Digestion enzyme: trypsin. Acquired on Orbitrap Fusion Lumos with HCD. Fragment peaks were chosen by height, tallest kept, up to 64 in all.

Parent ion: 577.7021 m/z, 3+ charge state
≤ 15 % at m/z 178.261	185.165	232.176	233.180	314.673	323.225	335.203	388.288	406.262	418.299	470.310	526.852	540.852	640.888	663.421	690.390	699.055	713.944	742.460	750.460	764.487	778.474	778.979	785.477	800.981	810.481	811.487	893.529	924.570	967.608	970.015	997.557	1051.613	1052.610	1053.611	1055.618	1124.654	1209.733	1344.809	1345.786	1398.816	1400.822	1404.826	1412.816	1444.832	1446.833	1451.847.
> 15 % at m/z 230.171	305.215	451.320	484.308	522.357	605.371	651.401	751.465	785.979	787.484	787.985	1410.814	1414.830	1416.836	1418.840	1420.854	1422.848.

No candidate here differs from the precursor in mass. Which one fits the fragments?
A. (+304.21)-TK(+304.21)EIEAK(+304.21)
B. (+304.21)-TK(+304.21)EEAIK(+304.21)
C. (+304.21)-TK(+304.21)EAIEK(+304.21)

A - (+304.21)-TK(+304.21)EIEAK(+304.21). For the b and y ions, the match counts are 13 for A, 8 for B and 8 for C.

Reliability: 0.99
Annotated peaks: intact tag 305.215, b1 406.262, y1 451.320, b3++ 484.308, y2 522.357, b4++ 540.852, b5++ 605.371, b6++ 640.888, y3 651.401, y6++ 663.421, y4 764.487, y5 893.529, b3 967.608, b5 1209.733